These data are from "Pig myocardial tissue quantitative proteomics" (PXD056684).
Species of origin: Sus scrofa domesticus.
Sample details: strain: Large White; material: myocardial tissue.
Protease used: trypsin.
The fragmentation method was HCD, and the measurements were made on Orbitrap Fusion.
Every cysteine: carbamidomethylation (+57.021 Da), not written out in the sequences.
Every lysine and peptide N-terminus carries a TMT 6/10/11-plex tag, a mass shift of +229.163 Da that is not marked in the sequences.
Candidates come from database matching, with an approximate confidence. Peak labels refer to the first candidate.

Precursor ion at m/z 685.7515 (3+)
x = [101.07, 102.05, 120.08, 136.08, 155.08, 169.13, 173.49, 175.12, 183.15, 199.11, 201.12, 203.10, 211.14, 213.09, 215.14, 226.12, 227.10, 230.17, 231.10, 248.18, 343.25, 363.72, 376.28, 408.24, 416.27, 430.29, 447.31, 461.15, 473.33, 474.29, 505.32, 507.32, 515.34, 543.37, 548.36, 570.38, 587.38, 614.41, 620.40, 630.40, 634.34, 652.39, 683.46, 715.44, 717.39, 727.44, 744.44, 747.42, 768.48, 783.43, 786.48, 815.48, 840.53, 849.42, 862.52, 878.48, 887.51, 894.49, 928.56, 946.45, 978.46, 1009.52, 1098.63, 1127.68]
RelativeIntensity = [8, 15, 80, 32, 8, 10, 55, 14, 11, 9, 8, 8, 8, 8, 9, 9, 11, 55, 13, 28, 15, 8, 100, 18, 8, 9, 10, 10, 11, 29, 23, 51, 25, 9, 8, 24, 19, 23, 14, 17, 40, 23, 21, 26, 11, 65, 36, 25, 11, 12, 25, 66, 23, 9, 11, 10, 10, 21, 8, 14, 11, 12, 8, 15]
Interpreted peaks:
  175.12 y1 +R
  727.44 y6
  840.53 y7 +L
  1127.68 y10 +STV
  343.25 b1 +L
  430.29 b2 +S
  543.37 b3 +L
  630.40 b4 +S
  744.44 b5 +N
  815.48 b6 +A
  928.56 b7 +I
  1098.63 b9-18
  101.07 imm(Q)
  230.17 whole tag
Putative peptide: LSLSNAISTVLPLTQLR
Conf.: 0.99
PTMs: only the fixed ones; Molecular formula: C89[13C]4H164N23[15N]O27; Monoisotopic mass: 2054.2302 Da; Precursor error: +1.2 ppm; Share of listed intensity explained: 26%; Backbone bonds with an ion: 10 of 16; Order not shown by the fragments: S8-V10, P12-L16